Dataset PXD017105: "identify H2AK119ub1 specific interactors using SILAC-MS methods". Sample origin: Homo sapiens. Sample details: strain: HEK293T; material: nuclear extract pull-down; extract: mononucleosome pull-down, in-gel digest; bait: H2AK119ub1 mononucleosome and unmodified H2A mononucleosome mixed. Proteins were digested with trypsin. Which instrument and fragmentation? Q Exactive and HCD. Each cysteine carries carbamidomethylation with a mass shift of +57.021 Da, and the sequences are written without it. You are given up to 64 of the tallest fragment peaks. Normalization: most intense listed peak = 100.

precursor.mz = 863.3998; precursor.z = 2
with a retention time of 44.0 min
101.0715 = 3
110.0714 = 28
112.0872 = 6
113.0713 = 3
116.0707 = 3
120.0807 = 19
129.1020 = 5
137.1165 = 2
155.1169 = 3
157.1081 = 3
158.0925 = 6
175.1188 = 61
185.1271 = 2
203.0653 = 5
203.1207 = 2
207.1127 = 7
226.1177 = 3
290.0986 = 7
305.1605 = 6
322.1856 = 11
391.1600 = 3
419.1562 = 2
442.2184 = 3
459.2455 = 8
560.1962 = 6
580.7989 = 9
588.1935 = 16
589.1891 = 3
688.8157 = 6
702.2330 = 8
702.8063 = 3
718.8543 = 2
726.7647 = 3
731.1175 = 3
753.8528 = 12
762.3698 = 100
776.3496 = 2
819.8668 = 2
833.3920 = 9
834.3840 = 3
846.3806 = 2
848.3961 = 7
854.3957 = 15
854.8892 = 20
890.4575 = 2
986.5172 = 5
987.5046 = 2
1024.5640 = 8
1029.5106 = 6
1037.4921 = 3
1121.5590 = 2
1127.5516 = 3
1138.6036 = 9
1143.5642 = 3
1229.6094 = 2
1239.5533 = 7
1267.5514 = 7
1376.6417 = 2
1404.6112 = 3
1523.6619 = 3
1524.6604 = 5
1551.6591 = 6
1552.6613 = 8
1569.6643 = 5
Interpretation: SDSFENPVLQQHFR with a sodium ion in place of a proton (+21.982 Da) (unlocalised) (confidence 0.90)
Organism: Homo sapiens | Neutral mass: 1724.785 Da
Interpreted peaks: y(12)++ = 762.3698, y(1) = 175.1188, immonium H = 110.0714, parent-NH3++ = 854.8892, immonium F = 120.0807, b(5) = 588.1935, parent-H2O++ = 854.3957, y(12)-NH3++ = 753.8528, y(2) = 322.1856, y(9) = 1138.6036, b(6) = 702.2330, y(8) = 1024.5640, y(3) = 459.2455, b(11) = 1267.5514, b(3) = 290.0986, a(11) = 1239.5533, immonium R-NH3 = 112.0872, y(1)-NH3 = 158.0925, a(5) = 560.1962, y(2)-NH3 = 305.1605, b(2) = 203.0653, y(3)-NH3 = 442.2184, immonium Q = 101.0715, y(1)-H2O = 157.1081, b(12)++ = 702.8063, b(12) = 1404.6112, b(13)++ = 776.3496, b(4)-H2O = 419.1562, y(11)++ = 718.8543